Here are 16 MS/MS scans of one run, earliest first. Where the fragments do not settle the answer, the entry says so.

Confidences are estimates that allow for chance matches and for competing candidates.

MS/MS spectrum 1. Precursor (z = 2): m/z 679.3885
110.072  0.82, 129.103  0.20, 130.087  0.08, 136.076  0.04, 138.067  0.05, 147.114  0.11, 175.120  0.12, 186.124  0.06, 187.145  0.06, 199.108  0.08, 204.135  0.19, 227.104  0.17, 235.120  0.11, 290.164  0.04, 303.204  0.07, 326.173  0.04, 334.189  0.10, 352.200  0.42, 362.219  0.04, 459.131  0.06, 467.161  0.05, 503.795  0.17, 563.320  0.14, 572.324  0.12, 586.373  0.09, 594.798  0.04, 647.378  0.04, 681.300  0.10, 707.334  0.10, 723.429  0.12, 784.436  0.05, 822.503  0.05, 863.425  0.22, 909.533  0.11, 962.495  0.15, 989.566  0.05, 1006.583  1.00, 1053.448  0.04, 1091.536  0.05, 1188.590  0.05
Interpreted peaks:
- 175.12: y1+ +R
- 586.37: y6+
- 723.43: y7+ +H
- 362.22: y7++
- 822.50: y8+ +V
- 909.53: y9+ +S
- 1006.58: y10+ +P
- 503.80: y10++
- 572.32: y11++ +H
- 352.20: b3+ +TLH
- 989.57: y10-NH3+
- 563.32: y11-H2O++
- 334.19: b3-H2O+
- 187.15: a2+
- 235.12: int(HP)
- 110.07: imm H
Interpretation: TLHPSVHGGILAR
Match probability: 99%

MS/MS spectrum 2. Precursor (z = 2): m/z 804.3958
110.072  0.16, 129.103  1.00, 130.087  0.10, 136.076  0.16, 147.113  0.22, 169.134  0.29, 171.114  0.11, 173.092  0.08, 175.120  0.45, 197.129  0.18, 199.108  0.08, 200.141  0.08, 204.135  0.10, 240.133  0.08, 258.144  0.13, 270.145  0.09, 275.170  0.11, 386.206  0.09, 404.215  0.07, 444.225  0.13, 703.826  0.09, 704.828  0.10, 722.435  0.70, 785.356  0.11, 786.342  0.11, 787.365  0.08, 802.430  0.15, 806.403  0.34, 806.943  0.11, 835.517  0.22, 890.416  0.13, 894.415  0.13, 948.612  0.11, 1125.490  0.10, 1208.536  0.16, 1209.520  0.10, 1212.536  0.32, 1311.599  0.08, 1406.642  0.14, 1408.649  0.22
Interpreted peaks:
- 175.12: y1+ +R
- 444.23: y4+ +GPD
- 890.42: y7+ +PWY
- 1208.54: y11+
- 1408.65: y13+ +TV
- 704.83: y13++
- 200.14: b2+ +AK
- 136.08: imm Y
Interpretation: AKTVSSGSPWYGPDR
Match probability: 90%

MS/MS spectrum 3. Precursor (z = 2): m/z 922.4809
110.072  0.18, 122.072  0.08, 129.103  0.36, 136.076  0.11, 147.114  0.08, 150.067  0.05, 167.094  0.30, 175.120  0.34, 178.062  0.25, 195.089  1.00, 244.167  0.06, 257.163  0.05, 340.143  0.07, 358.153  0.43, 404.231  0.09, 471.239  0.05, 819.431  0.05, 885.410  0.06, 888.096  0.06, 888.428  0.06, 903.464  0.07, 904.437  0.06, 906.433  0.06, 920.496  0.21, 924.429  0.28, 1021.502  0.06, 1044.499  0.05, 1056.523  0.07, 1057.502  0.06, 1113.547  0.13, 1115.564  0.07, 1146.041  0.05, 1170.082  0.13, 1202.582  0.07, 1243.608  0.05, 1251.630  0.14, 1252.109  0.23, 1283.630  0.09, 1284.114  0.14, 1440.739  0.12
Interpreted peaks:
- 147.11: y1+ +K
- 1044.50: y9+
- 1440.74: y13+
- 257.16: b3+ +AGK
- 404.23: b4+ +F
- 129.10: y1-H2O+
- 110.07: imm H
Interpretation: AGKFPSLVSHQESLESK
Match probability: 90%

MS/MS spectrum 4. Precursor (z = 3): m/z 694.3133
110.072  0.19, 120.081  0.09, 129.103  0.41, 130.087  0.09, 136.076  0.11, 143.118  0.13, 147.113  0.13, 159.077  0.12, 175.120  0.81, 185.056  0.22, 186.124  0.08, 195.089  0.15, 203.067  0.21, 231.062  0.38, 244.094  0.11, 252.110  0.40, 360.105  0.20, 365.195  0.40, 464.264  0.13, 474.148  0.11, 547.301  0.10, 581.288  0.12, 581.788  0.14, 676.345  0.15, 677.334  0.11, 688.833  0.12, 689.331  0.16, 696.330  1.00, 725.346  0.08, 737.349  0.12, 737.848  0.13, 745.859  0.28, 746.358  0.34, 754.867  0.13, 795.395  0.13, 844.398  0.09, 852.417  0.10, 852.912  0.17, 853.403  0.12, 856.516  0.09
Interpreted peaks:
- 175.12: y1+ +R
- 754.87: y11++
- 231.06: b2+ +DD
- 360.11: b3+ +E
- 474.15: b4+ +N
- 581.29: y8-H2O++
- 581.79: y8-NH3++
- 688.83: y10-H2O++
- 689.33: y10-NH3++
- 745.86: y11-H2O++
- 746.36: y11-NH3++
- 795.40: y12-H2O++
- 852.42: y13-H2O++
- 852.91: y13-NH3++
- 203.07: a2+
- 244.09: int(EN)
- 120.08: imm F
Interpretation: DDENVNSQPFM[Oxidation]RWRDR
Match probability: 90%

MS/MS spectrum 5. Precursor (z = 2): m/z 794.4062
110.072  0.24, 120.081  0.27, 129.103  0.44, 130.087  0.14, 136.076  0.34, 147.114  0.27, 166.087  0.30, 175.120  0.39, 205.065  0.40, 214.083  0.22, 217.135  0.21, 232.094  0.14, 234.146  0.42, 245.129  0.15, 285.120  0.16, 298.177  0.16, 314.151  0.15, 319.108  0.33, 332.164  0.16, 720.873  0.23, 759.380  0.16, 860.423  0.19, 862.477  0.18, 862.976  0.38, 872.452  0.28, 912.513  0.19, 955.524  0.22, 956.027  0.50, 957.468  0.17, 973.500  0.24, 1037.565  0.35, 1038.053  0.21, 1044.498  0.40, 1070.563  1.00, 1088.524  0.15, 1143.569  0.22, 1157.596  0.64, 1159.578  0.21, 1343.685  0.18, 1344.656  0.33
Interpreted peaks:
- 147.11: y1+ +K
- 234.15: y2+ +S
- 957.47: y8+
- 1044.50: y9+ +S
- 1143.57: y10+ +V
- 1343.69: y12+ +SL
- 720.87: y13++ +P
- 245.13: b2+ +FP
- 332.16: b3+ +S
- 129.10: y1-H2O+
- 130.09: y1-NH3+
- 314.15: b3-H2O+
- 217.14: a2+
- 298.18: int(PSL)
- 110.07: imm H
- 120.08: imm F
Interpretation: FPSLVSHQESLESK
Match probability: 99%

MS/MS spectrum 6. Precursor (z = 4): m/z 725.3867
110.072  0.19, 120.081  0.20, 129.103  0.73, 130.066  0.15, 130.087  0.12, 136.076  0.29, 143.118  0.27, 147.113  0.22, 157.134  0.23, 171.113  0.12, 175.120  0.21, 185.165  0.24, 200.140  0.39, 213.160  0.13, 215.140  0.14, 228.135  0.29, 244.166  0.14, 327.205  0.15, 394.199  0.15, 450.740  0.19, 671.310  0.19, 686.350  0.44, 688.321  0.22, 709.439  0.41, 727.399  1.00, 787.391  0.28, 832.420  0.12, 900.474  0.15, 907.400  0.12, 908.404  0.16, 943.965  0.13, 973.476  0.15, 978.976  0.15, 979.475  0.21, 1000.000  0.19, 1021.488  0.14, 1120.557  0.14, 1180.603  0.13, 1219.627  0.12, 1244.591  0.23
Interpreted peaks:
- 147.11: y1+ +K
- 244.17: y2+ +P
- 686.35: y7+
- 1244.59: y12+
- 688.32: b6+
- 787.39: b7+ +V
- 394.20: b7++
- 900.47: b8+ +L
- 450.74: b8++
- 129.10: y1-H2O+
- 130.09: y1-NH3+
- 1180.60: y12-CH4SO+
- 157.13: a2+
- 110.07: imm H
Interpretation: ALNDHHVLLEGTLLKPNM[Oxidation]VTPGSNSPK
Match probability: 90%

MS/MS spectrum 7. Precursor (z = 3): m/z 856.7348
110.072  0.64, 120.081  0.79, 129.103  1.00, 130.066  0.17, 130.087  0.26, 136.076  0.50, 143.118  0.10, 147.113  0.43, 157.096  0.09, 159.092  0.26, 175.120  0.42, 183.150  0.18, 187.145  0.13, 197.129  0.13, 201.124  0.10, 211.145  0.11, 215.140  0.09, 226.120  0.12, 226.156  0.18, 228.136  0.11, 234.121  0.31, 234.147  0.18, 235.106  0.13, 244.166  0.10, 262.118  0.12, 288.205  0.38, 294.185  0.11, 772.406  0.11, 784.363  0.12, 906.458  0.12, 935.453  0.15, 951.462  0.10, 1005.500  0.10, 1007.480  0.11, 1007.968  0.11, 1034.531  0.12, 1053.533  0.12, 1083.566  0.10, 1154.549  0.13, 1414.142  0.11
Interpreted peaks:
- 147.11: y1+ +K
- 234.15: y2+ +S
- 935.45: y7+
- 1034.53: y8+ +V
- 262.12: b2+ +NF
- 129.10: y1-H2O+
- 130.09: y1-NH3+
- 234.12: a2+
- 201.12: int(VT)
- 110.07: imm H
- 120.08: imm F
- 136.08: imm Y
Interpretation: NFGSYVTHETNHFVYFYLDSK
Match probability: 90%

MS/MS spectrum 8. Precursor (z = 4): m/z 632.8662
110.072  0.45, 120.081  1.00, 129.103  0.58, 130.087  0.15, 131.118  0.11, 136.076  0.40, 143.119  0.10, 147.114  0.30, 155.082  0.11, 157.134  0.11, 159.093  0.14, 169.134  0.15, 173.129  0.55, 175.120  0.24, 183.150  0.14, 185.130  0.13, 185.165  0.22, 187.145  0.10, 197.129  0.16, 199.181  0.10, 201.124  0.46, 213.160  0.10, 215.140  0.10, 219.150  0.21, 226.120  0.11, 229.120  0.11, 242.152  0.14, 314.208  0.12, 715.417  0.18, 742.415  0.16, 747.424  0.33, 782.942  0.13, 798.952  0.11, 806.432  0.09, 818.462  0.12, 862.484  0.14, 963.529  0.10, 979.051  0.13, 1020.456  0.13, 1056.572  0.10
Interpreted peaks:
- 147.11: y1+ +K
- 806.43: y7+
- 1056.57: y9+ +HL
- 747.42: y13++
- 782.94: y14++ +A
- 818.46: y15++ +A
- 715.42: y20+++
- 201.12: b2+ +SL
- 314.21: b3+ +L
- 129.10: y1-H2O+
- 130.09: y1-NH3+
- 173.13: a2+
- 110.07: imm H
Interpretation: SLLALQGPLAAPVLQHLTKDDLSK
Match probability: 90%

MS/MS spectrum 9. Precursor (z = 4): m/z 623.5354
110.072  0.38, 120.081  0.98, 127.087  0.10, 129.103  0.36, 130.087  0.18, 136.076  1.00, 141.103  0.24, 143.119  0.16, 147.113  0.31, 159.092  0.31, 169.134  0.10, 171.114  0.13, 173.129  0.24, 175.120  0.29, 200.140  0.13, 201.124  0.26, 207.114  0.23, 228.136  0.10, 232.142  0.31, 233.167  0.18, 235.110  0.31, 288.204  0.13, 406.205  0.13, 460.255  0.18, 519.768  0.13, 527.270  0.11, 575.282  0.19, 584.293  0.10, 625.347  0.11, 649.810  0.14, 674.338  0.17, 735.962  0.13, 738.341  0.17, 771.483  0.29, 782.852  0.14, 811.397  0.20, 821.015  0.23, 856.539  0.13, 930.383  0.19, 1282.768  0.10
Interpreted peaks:
- 175.12: y1+ +R
- 527.27: y5+
- 674.34: y6+ +F
- 811.40: y7+ +H
- 406.21: y7++
- 519.77: y10++ +AGV
- 584.29: y11++ +E
- 649.81: y12++ +M
- 575.28: y11-H2O++
- 200.14: int(NI-CO)
- 228.14: int(NI)
- 110.07: imm H
- 120.08: imm F
- 136.08: imm Y
- 159.09: imm W
Interpretation: YWNINLEEMMEAGVHFGHGTR
Match probability: 90%

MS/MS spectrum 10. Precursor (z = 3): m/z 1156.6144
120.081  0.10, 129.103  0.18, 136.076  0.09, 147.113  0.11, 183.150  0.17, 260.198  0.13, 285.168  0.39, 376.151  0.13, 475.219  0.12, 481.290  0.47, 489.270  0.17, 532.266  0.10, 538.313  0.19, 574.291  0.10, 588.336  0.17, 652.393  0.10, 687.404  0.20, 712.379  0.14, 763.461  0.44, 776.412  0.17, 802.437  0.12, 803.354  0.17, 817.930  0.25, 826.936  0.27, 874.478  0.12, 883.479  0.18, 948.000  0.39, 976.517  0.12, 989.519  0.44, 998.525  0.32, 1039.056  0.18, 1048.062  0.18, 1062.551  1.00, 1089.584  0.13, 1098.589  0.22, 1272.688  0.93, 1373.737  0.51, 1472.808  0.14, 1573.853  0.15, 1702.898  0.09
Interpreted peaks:
- 147.11: y1+ +K
- 260.20: y2+ +L
- 489.27: y4+ +ND
- 588.34: y5+ +V
- 687.40: y6+ +V
- 802.44: y7+ +D
- 1062.55: y9+ +PY
- 1272.69: y11+ +PI
- 1373.74: y12+ +T
- 1472.81: y13+ +V
- 1573.85: y14+ +T
- 1702.90: y15+ +E
- 285.17: b2+ +RQ
- 481.29: b4+ +PV
- 538.31: b5+ +G
- 763.46: b7+ +PK
- 712.38: b13++
- 776.41: b15++ +GA
- 826.94: b16++ +T
- 883.48: b17++ +L
- 948.00: b18++ +E
- 998.53: b19++ +T
- 1048.06: b20++ +V
- 1098.59: b21++ +T
- 129.10: y1-H2O+
- 817.93: b16-H2O++
- 874.48: b17-H2O++
- 989.52: b19-H2O++
- 1039.06: b20-H2O++
- 1089.58: b21-H2O++
- 376.15: int(PYD)
- 475.22: int(PYDV)
- 574.29: int(PYDVV)
- 120.08: imm F
- 136.08: imm Y
Interpretation: RQPVGPKPGFMVEGATLETVTPIPYDVVNDLK
Match probability: 99%

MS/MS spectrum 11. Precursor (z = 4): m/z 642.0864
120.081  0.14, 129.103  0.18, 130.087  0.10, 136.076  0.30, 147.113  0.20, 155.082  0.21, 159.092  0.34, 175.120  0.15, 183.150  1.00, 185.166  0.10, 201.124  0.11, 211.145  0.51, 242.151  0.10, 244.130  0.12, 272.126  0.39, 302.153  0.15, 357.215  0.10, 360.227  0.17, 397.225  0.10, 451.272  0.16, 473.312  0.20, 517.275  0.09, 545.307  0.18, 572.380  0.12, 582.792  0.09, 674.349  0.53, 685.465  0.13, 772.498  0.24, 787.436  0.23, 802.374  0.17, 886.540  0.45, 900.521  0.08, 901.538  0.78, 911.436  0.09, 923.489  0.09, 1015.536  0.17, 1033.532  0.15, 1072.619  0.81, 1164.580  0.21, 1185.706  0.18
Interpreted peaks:
- 175.12: y1+ +R
- 545.31: y4+ +EQI
- 674.35: y5+ +E
- 787.44: y6+ +I
- 900.52: y7+ +L
- 1015.54: y8+ +D
- 242.15: b2+ +IQ
- 1033.53: b9+
- 517.28: b9++
- 1164.58: b10+ +M
- 582.79: b10++
Interpretation: IQVEHPVTEMISSVDLIEEQIR
Match probability: 90%

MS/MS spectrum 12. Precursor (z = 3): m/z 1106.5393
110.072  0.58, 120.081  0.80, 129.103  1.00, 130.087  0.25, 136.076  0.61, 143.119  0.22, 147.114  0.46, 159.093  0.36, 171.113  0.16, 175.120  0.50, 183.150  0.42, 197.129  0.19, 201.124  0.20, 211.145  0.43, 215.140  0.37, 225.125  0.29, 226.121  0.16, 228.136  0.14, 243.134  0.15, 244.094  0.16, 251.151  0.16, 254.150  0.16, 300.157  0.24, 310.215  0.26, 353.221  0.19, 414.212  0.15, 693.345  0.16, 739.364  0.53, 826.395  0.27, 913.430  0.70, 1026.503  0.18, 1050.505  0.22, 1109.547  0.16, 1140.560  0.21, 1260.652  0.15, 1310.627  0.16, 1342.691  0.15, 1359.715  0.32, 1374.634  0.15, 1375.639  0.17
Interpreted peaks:
- 147.11: y1+ +K
- 739.36: y7+
- 826.40: y8+ +S
- 913.43: y9+ +S
- 1026.50: y10+ +I
- 1140.56: y11+ +N
- 1374.63: y13+ +SM[Oxidation]
- 1050.51: b10+
- 1260.65: b12+ +PL
- 1359.72: b13+ +V
- 129.10: y1-H2O+
- 130.09: y1-NH3+
- 1310.63: y13-CH4SO+
- 1342.69: b13-NH3+
- 183.15: int(PL-CO)
- 201.12: int(LS)
- 211.15: int(PL)
- 228.14: int(NL)
- 244.09: int(EN)
- 300.16: int(ADI)
- 310.22: int(PLV)
- 120.08: imm F
- 136.08: imm Y
- 1375.64: y13+ isotope
Interpretation: GAGADIFFRDPLVLDENLSM[Oxidation]NISSPSSSAYK
Match probability: 90%

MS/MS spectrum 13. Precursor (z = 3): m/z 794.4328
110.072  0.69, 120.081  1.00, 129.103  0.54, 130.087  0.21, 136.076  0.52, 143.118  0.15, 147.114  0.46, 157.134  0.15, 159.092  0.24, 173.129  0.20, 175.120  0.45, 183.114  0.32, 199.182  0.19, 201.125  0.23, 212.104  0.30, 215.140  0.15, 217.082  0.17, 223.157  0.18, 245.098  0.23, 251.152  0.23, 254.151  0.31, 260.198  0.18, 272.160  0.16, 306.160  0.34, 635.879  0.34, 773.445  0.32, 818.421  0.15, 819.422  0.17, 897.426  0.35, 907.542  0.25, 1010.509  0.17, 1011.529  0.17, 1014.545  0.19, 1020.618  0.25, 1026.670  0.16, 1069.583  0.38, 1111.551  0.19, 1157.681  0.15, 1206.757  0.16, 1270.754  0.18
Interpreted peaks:
- 147.11: y1+ +K
- 260.20: y2+ +L
- 1026.67: y9+
- 1270.75: y11+ +PM[Oxidation]
- 635.88: y11++
- 251.15: b2+ +HI
- 897.43: b10+
- 1010.51: b11+ +I
- 1111.55: b12+ +T
- 129.10: y1-H2O+
- 130.09: y1-NH3+
- 1206.76: y11-CH4SO+
- 223.16: a2+
- 254.15: int(GIT-H2O)
- 272.16: int(GIT)
- 110.07: imm H
Interpretation: HIGM[Oxidation]IAGGSGITPM[Oxidation]LQVIEAILK
Match probability: 90%

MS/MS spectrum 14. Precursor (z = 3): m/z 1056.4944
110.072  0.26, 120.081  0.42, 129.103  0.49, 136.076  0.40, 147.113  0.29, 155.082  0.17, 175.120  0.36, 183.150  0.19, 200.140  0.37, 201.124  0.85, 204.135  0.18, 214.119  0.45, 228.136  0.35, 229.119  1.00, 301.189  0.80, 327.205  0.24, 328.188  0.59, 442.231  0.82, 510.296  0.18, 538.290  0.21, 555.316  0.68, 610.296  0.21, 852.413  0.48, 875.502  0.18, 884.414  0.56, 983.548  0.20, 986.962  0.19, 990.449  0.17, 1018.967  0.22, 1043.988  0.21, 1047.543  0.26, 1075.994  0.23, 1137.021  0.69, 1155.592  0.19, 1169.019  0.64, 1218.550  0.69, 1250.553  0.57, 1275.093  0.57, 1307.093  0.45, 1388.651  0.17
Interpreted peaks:
- 175.12: y1+ +R
- 875.50: y7+
- 1047.54: y9+ +GD
- 610.30: y11++ +GD
- 884.41: y17++
- 990.45: y19++ +PD
- 1018.97: y20++ +G
- 1075.99: y21++ +N
- 1169.02: y23++ +GE
- 1250.55: y24++ +Y
- 1307.09: y25++ +L
- 229.12: b2+ +DL
- 328.19: b3+ +V
- 442.23: b4+ +N
- 555.32: b5+ +I
- 983.55: y9-CH4SO+
- 1155.59: y11-CH4SO+
- 852.41: y17-CH4SO++
- 986.96: y20-CH4SO++
- 1043.99: y21-CH4SO++
- 1137.02: y23-CH4SO++
- 1218.55: y24-CH4SO++
- 1275.09: y25-CH4SO++
- 538.29: b5-NH3+
- 201.12: a2+
- 155.08: int(GP)
- 200.14: int(NI-CO)
- 214.12: int(VN)
- 228.14: int(NI)
- 327.21: int(LVN)
- 120.08: imm F
- 136.08: imm Y
Interpretation: DLVNILYGENGPDFGAASDGDGDRNM[Oxidation]ILGR
Match probability: 90%

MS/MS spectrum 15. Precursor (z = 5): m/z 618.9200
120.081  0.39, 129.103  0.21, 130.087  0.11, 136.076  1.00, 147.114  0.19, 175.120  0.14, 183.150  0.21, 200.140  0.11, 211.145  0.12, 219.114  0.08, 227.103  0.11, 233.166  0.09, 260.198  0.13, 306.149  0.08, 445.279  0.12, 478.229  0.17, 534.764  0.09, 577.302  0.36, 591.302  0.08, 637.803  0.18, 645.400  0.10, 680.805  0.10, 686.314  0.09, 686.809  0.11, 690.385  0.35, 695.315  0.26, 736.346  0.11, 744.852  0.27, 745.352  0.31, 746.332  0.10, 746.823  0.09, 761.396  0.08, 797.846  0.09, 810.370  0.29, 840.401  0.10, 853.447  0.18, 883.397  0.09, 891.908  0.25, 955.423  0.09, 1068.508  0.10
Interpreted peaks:
- 175.12: y1+ +R
- 840.40: y7+
- 955.42: y8+ +D
- 1068.51: y9+ +L
- 534.76: y9++
- 591.30: y10++ +L
- 306.15: b3+ +YAA
- 136.08: imm Y
Interpretation: YAAISQDNGLVPIVEPEILLDGEHNIDR
Match probability: 60%
Competing matches: anything else, probability 40%

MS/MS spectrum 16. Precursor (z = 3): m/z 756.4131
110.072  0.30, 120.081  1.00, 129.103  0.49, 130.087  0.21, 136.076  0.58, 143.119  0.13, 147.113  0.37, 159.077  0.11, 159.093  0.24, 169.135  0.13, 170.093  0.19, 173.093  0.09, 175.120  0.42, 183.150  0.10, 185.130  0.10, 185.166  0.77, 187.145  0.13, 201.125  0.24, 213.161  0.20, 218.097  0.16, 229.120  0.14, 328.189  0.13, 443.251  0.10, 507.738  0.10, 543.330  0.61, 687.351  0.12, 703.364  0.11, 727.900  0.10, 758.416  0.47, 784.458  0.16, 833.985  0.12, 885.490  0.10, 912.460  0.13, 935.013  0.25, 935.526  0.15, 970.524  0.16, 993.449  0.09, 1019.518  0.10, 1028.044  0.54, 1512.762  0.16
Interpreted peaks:
- 175.12: y1+ +R
- 543.33: y5+
- 885.49: y8+ +ARD
- 443.25: y8++
- 727.90: y13++
- 784.46: y14++ +I
- 833.99: y15++ +V
- 935.01: y17++ +SD
- 970.52: y18++ +A
- 1028.04: y19++ +D
- 213.16: b2+ +VI
- 328.19: b3+ +D
- 1019.52: y19-NH3++
- 185.17: a2+
Interpretation: VIDASDVILEVLDARDPLGTR
Match probability: 90%

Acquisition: Enzymatic digestion was performed using trypsin. Ion dissociation was performed by HCD.